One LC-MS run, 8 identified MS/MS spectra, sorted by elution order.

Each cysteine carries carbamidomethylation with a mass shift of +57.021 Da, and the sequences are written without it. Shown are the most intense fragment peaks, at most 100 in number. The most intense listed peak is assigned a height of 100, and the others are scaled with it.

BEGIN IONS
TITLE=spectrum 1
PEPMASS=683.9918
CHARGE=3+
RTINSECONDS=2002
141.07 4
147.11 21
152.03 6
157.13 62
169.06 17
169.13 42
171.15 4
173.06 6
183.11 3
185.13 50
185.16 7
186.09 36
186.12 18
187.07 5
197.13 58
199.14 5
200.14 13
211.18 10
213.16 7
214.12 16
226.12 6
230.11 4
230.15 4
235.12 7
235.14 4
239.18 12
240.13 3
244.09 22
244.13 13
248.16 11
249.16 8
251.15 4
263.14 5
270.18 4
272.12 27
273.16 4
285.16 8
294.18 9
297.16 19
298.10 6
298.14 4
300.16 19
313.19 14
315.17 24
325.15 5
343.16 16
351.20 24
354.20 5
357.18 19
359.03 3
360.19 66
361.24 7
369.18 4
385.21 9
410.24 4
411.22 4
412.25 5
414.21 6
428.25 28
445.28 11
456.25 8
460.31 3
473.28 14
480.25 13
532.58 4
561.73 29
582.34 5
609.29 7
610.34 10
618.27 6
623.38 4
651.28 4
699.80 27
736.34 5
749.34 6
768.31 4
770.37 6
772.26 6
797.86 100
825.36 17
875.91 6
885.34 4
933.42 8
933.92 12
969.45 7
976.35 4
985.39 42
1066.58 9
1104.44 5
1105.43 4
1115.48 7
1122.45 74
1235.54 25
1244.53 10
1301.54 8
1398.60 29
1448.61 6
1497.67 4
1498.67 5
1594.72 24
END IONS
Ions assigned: y1 +K = 147.11, y2 +F = 294.18, y3 +G = 351.20, y4 +E = 480.25, y5 +E = 609.29, y7 +SE = 825.36, y8 +C = 985.39, y9 +H = 1122.45, y9++ = 561.73, y10 +I = 1235.54, y10++ = 618.27, y11 +Y = 1398.60, y11++ = 699.80, y12 +V = 1497.67, y12++ = 749.34, y13 +P = 1594.72, y13++ = 797.86, y15++ +GV = 875.91, y16++ +D = 933.42, b2 +LA = 185.13, b3 +D = 300.16, b4 +G = 357.18, b5 +V = 456.25, y9-H2O = 1104.44, y9-NH3 = 1105.43, a2 = 157.13, a5 = 428.25, internal VP-CO = 169.13, internal DG = 173.06, internal AD = 187.07, internal VP = 197.13, internal VY-CO = 235.14, internal ADG = 244.09, internal IH = 251.15, internal VY = 263.14, internal DGV = 272.12, internal HC = 298.10, internal ADGV = 343.16, internal PVY = 360.19, internal DGVP = 369.18, internal YIH = 414.21, internal PVYI = 473.28, internal PVYIH = 610.34, internal PVYIHC = 770.37, y16++ isotope = 933.92, y12 isotope = 1498.67
Leading candidate: LADGVPVYIHCSEEEGFK (0.99)
Share of listed intensity explained: 69%
Bonds covered: 15 of 17
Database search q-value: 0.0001
Protein: Aminotransferase (Cthe_0755, A3DDG1)
Organism: Acetivibrio thermocellus
Measured neutral mass: 2048.954 Da
Looks chimeric with: GQVLAKPGTITPHTKFEAEVYVLTK, charge 4, m/z 682.63; its peaks: b2 = 186.09, y2 = 248.16, b3 = 285.16, y3 = 361.24, y4 = 460.31, y5 = 623.38

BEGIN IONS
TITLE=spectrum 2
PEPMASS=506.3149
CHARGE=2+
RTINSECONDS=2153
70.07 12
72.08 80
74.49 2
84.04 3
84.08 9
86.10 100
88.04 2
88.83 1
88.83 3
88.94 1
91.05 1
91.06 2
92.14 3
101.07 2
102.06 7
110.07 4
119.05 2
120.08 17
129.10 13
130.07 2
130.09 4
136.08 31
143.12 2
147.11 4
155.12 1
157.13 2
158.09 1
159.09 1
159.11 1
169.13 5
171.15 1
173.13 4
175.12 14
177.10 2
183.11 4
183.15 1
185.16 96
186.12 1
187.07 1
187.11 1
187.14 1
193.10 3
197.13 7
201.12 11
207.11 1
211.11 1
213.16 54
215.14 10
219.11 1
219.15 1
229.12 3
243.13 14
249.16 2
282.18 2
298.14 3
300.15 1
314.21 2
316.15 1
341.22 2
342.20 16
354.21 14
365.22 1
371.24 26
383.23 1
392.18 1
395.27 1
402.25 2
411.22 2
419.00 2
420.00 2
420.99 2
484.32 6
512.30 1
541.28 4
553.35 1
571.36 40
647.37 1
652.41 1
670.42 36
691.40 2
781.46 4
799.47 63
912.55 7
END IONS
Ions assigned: y1 +R = 175.12, y3 +PV = 371.24, y4 +I = 484.32, y5 +S = 571.36, y6 +V = 670.42, y7 +E = 799.47, y8 +L = 912.55, b2 +VL = 213.16, b3 +E = 342.20, y1-NH3 = 158.09, y3-NH3 = 354.21, y5-H2O = 553.35, y6-H2O = 652.41, y7-H2O = 781.46, a2 = 185.16, a3 = 314.21, internal VS-CO = 159.11, internal PV-CO = 169.13, internal SI-CO = 173.13, internal SI-H2O = 183.11, internal VS = 187.11, internal PV = 197.13, internal SI = 201.12, internal EV-H2O = 211.11, internal LE-CO = 215.14, internal EV = 229.12, internal LE = 243.13, internal EVS-H2O = 298.14, internal EVS = 316.15, imm. P = 70.07, imm. V = 72.08, imm. E-H2O = 84.04, imm. L/I = 86.10, imm. E = 102.06
Leading candidate: VLEVSIPVR (0.99)
Share of listed intensity explained: 81%
Bonds covered: 7 of 8
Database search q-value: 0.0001
Protein: Glutamate dehydrogenase (COPRO5265_0158, B5Y6Y1)
Organism: Coprothermobacter proteolyticus
Measured neutral mass: 1010.615 Da

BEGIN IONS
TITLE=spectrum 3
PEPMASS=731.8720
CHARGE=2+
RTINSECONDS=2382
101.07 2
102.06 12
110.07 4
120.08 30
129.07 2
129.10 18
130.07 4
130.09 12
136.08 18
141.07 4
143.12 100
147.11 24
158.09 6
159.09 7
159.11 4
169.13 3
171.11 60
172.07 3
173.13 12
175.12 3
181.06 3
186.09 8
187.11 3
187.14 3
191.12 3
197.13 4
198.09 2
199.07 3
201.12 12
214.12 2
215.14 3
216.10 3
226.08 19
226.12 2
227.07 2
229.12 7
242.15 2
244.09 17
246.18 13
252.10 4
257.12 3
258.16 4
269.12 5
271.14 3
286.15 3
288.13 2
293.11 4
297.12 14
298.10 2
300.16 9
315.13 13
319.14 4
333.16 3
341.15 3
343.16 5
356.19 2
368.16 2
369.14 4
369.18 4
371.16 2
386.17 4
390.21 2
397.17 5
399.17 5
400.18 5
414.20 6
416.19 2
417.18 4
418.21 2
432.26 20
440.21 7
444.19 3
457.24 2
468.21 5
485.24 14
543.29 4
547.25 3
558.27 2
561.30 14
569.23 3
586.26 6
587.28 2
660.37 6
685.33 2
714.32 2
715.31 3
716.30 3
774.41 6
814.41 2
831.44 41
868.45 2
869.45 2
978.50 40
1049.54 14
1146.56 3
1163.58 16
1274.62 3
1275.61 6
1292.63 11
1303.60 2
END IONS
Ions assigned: y1 +K = 147.11, y2 +V = 246.18, y3 +W = 432.26, y4 +E = 561.30, y5 +V = 660.37, y6 +N = 774.41, y7 +G = 831.44, y8 +F = 978.50, y9 +A = 1049.54, y10 +N = 1163.58, y11 +E = 1292.63, b2 +AV = 171.11, b3 +E = 300.16, b4 +N = 414.20, b5 +A = 485.24, y1-H2O = 129.10, y1-NH3 = 130.09, y4-H2O = 543.29, y7-NH3 = 814.41, y10-NH3 = 1146.56, y11-H2O = 1274.62, y11-NH3 = 1275.61, b4-NH3 = 397.17, b5-NH3 = 468.21, a2 = 143.12, a5 = 457.24, internal NA-CO = 158.09, internal GN = 172.07, internal NA = 186.09, internal VE-CO = 201.12, internal NV = 214.12, internal EN-CO = 216.10, internal EN-H2O = 226.08, internal VE = 229.12, internal EN = 244.09, internal WV-CO = 258.16, internal GNV = 271.14, internal WV = 286.15, internal ENA-H2O = 297.12, internal ENA = 315.13, internal FGN = 319.14, internal NAF = 333.16, internal VEN = 343.16, internal GNVE = 400.18, internal FGNV = 418.21, imm. E = 102.06, imm. F = 120.08, imm. W = 159.09
Leading candidate: AVENAFGNVEWVK (0.99)
Share of listed intensity explained: 77%
Bonds covered: 11 of 12
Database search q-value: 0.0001
Protein: Homoserine dehydrogenase (Cthe_1376, A3DF79)
Organism: Acetivibrio thermocellus
Measured neutral mass: 1461.729 Da

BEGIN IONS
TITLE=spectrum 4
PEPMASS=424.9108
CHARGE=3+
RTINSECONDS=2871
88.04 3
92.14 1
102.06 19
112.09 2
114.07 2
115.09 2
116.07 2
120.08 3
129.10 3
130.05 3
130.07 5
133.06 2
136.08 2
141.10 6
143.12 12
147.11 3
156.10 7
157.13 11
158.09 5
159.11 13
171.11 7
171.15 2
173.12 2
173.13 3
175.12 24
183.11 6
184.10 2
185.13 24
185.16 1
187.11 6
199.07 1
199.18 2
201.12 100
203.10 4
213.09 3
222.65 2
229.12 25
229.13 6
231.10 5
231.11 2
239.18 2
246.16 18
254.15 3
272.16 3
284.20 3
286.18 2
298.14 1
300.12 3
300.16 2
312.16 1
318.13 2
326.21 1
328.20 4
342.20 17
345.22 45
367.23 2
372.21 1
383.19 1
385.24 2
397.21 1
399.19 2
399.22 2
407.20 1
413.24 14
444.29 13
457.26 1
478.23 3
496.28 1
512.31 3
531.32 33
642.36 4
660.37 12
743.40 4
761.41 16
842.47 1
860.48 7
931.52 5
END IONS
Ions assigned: y1 +R = 175.12, y2 +A = 246.16, y3 +V = 345.22, y3++ = 173.12, y4 +V = 444.29, y4++ = 222.65, y5 +S = 531.32, y6 +E = 660.37, y7 +T = 761.41, y9 +GI = 931.52, b2 +DI = 229.12, b3 +I = 342.20, b4 +G = 399.22, b5 +I = 512.31, y1-NH3 = 158.09, y2-NH3 = 229.13, y3-NH3 = 328.20, y6-H2O = 642.36, y7-H2O = 743.40, y7-H2O++ = 372.21, y9-H2O++ = 457.26, a1 = 88.04, a2 = 201.12, internal IG-CO = 143.12, internal SV-CO = 159.11, internal IG = 171.11, internal SV = 187.11, internal TE-CO = 203.10, internal TE-H2O = 213.09, internal TE = 231.10, internal GIT-H2O = 254.15, internal GIT = 272.16, internal IIG = 284.20, internal SVV = 286.18, internal TES-H2O = 300.12, internal TES = 318.13, internal IGIT = 385.24, imm. E = 102.06, imm. R-NH3 = 112.09
Leading candidate: DIIGITESVVAR (0.99)
Share of listed intensity explained: 76%
Bonds covered: 10 of 11
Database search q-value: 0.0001
Protein: Coenzyme F420:L-glutamate ligase-like domain-containing protein (Cst_c10080, L7VNG7)
Organism: Thermoclostridium stercorarium
Measured neutral mass: 1271.711 Da

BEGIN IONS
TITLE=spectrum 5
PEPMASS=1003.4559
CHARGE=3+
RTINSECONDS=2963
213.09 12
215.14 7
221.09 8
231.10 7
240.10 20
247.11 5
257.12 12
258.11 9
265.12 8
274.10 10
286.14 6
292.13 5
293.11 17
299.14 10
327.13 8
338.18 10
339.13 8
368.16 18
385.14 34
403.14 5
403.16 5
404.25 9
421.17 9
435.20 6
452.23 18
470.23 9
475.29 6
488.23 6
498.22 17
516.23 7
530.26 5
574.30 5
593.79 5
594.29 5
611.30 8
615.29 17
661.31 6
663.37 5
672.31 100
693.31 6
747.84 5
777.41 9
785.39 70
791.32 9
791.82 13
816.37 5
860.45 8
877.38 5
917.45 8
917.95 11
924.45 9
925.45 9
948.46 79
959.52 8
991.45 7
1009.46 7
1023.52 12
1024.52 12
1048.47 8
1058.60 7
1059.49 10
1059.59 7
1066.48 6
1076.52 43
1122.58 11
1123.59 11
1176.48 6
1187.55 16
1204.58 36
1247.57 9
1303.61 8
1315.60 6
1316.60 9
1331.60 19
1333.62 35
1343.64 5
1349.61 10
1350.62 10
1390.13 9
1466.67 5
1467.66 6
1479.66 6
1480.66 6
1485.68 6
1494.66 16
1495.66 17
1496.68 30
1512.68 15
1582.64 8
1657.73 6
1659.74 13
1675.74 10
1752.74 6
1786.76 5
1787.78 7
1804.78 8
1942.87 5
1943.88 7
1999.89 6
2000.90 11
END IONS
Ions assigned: y2 +YR = 338.18, y3 +N = 452.23, y4 +Y = 615.29, y5 +G = 672.31, y6 +L = 785.39, y7 +Y = 948.46, y8 +Q = 1076.52, y9 +Q = 1204.58, y10 +E = 1333.62, y11 +Y = 1496.68, y12 +Y = 1659.74, y14 +PW = 1942.87, y15 +G = 1999.89, y20++ = 1303.61, b2 +ET = 231.10, b4 +GD = 403.14, b5 +L = 516.23, b9 = 1009.46, b10 +G = 1066.48, b12 +PW = 1349.61, b13 +Y = 1512.68, b14 +Y = 1675.74, b15 +E = 1804.78, y3-NH3 = 435.20, y8-NH3 = 1059.49, y9-NH3 = 1187.55, y10-H2O = 1315.60, y10-NH3 = 1316.60, y11-NH3 = 1479.66, b2-H2O = 213.09, b4-H2O = 385.14, b5-H2O = 498.22, b6-H2O = 611.30, b9-H2O = 991.45, b10-H2O = 1048.47, b12-H2O = 1331.60, b13-H2O = 1494.66, b13-NH3 = 1495.66, b13-H2O++ = 747.84, b14-H2O = 1657.73, b15-H2O = 1786.76, a5 = 488.23, internal GY = 221.09, internal EQ-H2O = 240.10, internal QQ = 257.12, internal EQ = 258.11, internal YE-CO = 265.12, internal TGD = 274.10, internal GDL = 286.14, internal QY = 292.13, internal YE = 293.11, internal YY-CO = 299.14, internal YY = 327.13, internal YEQ-H2O = 403.16, internal YEQ = 421.17, b12 isotope = 1350.62, y11-NH3 isotope = 1480.66, y14 isotope = 1943.88, y15 isotope = 2000.90
Leading candidate: ETGDLLENHGPWYYEQQYLGYNYR (0.99)
Share of listed intensity explained: 74%
Bonds covered: 16 of 23
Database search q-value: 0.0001
Protein: UDP-4-keto-6-deoxy-N-acetylglucosamine 4-aminotransferase (Cthe_2221, A3DHJ4)
Organism: Acetivibrio thermocellus
Measured neutral mass: 3007.346 Da

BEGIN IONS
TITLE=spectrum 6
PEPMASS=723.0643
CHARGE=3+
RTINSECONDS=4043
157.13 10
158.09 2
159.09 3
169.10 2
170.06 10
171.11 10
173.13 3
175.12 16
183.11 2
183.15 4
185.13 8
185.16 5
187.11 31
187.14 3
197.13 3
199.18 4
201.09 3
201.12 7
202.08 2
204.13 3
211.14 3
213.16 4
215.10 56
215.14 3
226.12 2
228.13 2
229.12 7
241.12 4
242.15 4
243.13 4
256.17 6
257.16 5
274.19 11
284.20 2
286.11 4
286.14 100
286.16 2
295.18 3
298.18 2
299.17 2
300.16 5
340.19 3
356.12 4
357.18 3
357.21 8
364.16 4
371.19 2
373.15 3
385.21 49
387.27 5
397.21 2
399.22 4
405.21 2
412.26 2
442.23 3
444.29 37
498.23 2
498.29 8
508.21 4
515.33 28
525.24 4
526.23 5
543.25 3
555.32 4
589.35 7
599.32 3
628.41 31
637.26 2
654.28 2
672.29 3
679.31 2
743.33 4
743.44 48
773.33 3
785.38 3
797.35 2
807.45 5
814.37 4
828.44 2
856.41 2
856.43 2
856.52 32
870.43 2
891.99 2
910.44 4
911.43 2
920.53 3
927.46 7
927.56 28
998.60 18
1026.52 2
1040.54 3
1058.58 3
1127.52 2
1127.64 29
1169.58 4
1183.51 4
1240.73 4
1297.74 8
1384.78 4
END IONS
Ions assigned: y1 +R = 175.12, y2 +V = 274.19, y3 +I = 387.27, y4 +G = 444.29, y5 +A = 515.33, y6 +L = 628.41, y7 +D = 743.44, y8 +I = 856.52, y9 +A = 927.56, y10 +A = 998.60, y11 +E = 1127.64, y12 +I = 1240.73, y13 +G = 1297.74, y14 +S = 1384.78, y19++ = 891.99, b2 +DV = 215.10, b3 +A = 286.14, b4 +V = 385.21, b5 +I = 498.29, b6 +G = 555.32, b10 = 870.43, b11 +G = 927.46, b12 +I = 1040.54, b13 +E = 1169.58, y1-NH3 = 158.09, y2-NH3 = 257.16, a2 = 187.11, a4 = 357.21, internal AI-CO = 157.13, internal VA = 171.11, internal AI = 185.13, internal VI-CO = 185.16, internal EA = 201.09, internal ID-CO = 201.12, internal NS = 202.08, internal VI = 213.16, internal IE-CO = 215.14, internal IGG = 228.13, internal ID = 229.12, internal LAG = 242.15, internal IE = 243.13, internal AAI = 256.17, internal AVI = 284.20, internal GGGN = 286.11, internal GIE = 300.16, internal DLAG = 357.18, internal GIEA = 371.19
Leading candidate: DVAVIGGGNSGIEAAIDLAGIVR (0.99)
Share of listed intensity explained: 80%
Bonds covered: 19 of 22
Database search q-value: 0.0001
Protein: Alkyl hydroperoxide reductase, F subunit (Cthe_1964, A3DGV3)
Organism: Acetivibrio thermocellus
Measured neutral mass: 2166.171 Da

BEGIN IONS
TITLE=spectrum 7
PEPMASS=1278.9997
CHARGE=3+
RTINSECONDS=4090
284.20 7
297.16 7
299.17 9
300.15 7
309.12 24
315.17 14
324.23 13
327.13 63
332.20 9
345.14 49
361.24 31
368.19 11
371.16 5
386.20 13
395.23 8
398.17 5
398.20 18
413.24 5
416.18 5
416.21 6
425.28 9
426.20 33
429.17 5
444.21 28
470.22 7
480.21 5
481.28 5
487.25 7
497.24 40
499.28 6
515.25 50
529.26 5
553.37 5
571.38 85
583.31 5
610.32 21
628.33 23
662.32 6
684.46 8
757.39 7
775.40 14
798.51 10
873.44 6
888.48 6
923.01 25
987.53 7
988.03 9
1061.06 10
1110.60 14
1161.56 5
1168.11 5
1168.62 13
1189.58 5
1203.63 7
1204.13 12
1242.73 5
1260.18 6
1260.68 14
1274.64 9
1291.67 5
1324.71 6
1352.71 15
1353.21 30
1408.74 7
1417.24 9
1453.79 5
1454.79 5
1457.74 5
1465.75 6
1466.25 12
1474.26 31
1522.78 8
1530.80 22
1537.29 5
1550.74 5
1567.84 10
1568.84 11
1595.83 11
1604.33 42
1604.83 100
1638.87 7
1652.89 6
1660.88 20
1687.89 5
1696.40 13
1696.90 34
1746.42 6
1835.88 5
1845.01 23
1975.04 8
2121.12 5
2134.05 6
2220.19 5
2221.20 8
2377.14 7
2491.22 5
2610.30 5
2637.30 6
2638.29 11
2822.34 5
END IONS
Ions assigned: y3 +LTK = 361.24, y5 +PI = 571.38, y6 +L = 684.46, y7 +N = 798.51, y11 = 1242.73, y16 = 1845.01, y16++ = 923.01, y17++ +E = 987.53, y18 +F = 2121.12, y18++ = 1061.06, y19 +V = 2220.19, y19++ = 1110.60, y20++ +D = 1168.11, y21++ +A = 1203.63, y22++ +L = 1260.18, y24++ +GQ = 1352.71, y25++ +E = 1417.24, y26++ +N = 1474.26, y27++ +I = 1530.80, y28++ +F = 1604.33, y29++ +I = 1660.88, y30++ +A = 1696.40, b3 +ESQ = 345.14, b4 +V = 444.21, b5 +A = 515.25, b6 +I = 628.33, b7 +F = 775.40, b8 +I = 888.48, y5-H2O = 553.37, y26-NH3++ = 1465.75, y28-NH3++ = 1595.83, y30-NH3++ = 1687.89, b3-H2O = 327.13, b4-H2O = 426.20, b5-H2O = 497.24, b6-H2O = 610.32, b7-H2O = 757.39, a4 = 416.21, a5 = 487.25, internal VAI = 284.20, internal SQV-H2O = 297.16, internal QVA = 299.17, internal LAD = 300.15, internal SQV = 315.17, internal LPI = 324.23, internal AIF = 332.20, internal SQVA = 386.20, internal PILT = 425.28, internal NEGQ = 429.17, y17++ isotope = 988.03, y21++ isotope = 1204.13, y22++ isotope = 1260.68, y24++ isotope = 1353.21, y26-NH3++ isotope = 1466.25, y28++ isotope = 1604.83, y30++ isotope = 1696.90, y19 isotope = 2221.20
Leading candidate: ESQVAIFINEGQLADVFEPGRYELTTENLPILTK (0.99)
Share of listed intensity explained: 78%
Bonds covered: 20 of 33
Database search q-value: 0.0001
Protein: Membrane protease subunit, stomatin/prohibitin family, contains C-terminal Zn-ribbon domain (Cthe_1756, A3DG98)
Organism: Acetivibrio thermocellus
Measured neutral mass: 3833.977 Da

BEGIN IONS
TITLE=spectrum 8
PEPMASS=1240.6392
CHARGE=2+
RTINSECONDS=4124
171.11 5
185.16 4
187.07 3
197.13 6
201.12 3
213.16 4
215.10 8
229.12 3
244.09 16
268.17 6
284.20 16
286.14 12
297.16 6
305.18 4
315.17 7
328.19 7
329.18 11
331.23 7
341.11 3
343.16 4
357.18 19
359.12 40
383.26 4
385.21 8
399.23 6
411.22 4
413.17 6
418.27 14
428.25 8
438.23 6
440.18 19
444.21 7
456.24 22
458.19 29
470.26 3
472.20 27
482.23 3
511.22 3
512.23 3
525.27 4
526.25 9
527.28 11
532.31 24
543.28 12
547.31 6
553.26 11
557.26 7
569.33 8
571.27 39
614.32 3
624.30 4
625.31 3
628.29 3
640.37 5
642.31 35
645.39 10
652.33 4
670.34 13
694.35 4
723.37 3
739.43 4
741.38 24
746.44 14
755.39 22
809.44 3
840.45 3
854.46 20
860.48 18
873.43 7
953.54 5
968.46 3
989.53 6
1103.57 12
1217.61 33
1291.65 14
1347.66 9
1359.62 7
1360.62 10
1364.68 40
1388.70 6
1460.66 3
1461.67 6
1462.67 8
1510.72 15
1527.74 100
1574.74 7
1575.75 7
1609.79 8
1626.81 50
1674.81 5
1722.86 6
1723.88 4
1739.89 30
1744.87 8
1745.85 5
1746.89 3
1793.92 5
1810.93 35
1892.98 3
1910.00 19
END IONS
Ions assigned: y3 +ALK = 331.23, y4 +S = 418.27, y5 +N = 532.31, y6 +L = 645.39, y7 +T = 746.44, y8 +N = 860.48, y9 +E = 989.53, y10 +N = 1103.57, y11 +N = 1217.61, y12 +F = 1364.68, y13 +Y = 1527.74, y14 +V = 1626.81, y15 +L = 1739.89, y16 +A = 1810.93, y17 +V = 1910.00, b2 +VD = 215.10, b3 +A = 286.14, b4 +G = 343.16, b5 +D = 458.19, b6 +I = 571.27, b7 +V = 670.34, b8 +A = 741.38, b9 +L = 854.46, b10 +V = 953.54, y12-NH3 = 1347.66, y13-NH3 = 1510.72, y14-NH3 = 1609.79, y15-NH3 = 1722.86, y16-NH3 = 1793.92, y17-NH3 = 1892.98, b5-H2O = 440.18, b6-H2O = 553.26, b7-H2O = 652.33, b8-H2O = 723.37, a4 = 315.17, a6 = 543.28, internal VA = 171.11, internal IV-CO = 185.16, internal DA = 187.07, internal DI-CO = 201.12, internal IV = 213.16, internal DI = 229.12, internal NE = 244.09, internal IVA = 284.20, internal DIV = 328.19, internal NTL = 329.18, internal AGDI = 357.18, internal DAGD = 359.12, internal VALV = 383.26, internal GDIV = 385.21, internal DIVA = 399.23
Leading candidate: VDAGDIVALVYFNNENTLNSALK (0.99)
Share of listed intensity explained: 70%
Bonds covered: 19 of 22
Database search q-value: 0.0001
Protein: thymidine phosphorylase (pdp, B5Y8P2)
Organism: Coprothermobacter proteolyticus
Measured neutral mass: 2479.264 Da

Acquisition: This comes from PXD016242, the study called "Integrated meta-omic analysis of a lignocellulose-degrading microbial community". Sample details: organism: SEM1b microbial consortium (Ruminiclostridium thermocellum, Coprothermobacter proteolyticus, Methanothermobacter thermautotrophicus and others); material: cells from culture; medium: spruce cellulose medium; time: 23 h. Proteins were subjected to digestion with trypsin. Instrument and fragmentation method: Q Exactive, HCD.